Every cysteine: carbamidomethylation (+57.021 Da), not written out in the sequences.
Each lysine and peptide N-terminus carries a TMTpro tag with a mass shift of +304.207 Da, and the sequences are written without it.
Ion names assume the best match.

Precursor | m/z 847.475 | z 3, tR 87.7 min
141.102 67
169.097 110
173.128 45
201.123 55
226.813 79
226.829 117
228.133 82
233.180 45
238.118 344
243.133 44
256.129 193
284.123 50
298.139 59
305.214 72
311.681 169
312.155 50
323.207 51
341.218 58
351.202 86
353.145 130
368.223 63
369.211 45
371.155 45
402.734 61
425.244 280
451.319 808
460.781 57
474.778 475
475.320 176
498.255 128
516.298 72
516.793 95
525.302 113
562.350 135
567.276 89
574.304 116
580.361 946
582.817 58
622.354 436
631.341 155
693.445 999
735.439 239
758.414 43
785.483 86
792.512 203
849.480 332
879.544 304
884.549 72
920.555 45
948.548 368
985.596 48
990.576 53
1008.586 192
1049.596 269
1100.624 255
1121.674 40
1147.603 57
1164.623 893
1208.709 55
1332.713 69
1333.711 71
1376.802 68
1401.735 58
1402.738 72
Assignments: int. PA-CO (141.102); int. PA (169.097); int. VT-CO (173.128); int. VT (201.123); int. LN (228.133); int. PAS-H2O (238.118); int. IE (243.133); int. PAS (256.129); int. DPA (284.123); tag ion (305.214); int. PASI (369.211); int. DPAS (371.155); y1 (451.319); b2 (475.320); int. PASIE (498.255); y2-H2O (562.350); y2 (580.361); b3 (622.354); y3 (693.445); b4 (735.439); b5-CH4SO (785.483); y4 (792.512); b5 (849.480); y5 (879.544); b6-CH4SO (884.549); a6 (920.555); b6 (948.548); b7-CH4SO (985.596); y6-H2O (990.576); y6 (1008.586); b7 (1049.596); b8-CH4SO (1100.624); y7 (1121.674); b8-NH3 (1147.603); b8 (1164.623); y8 (1208.709); b10 (1332.713); b10 13C (1333.711); y10 (1376.802); b11-H2O (1401.735); b11-H2O 13C (1402.738)
Hits:
1. GLM[+15.9949]LNVTDPASIESVLEK	0.99
Formula: C99[13C]14H192N22[15N]4O36S; Calculated monoisotopic mass: 2539.4064 Da; Explained intensity: 77%; Bonds covered: 15 of 17; Residues the ladder does not order: G1-L2, P9-A10

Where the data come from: Protein cleavage by trypsin. Mass spectrometer: Orbitrap Fusion Lumos.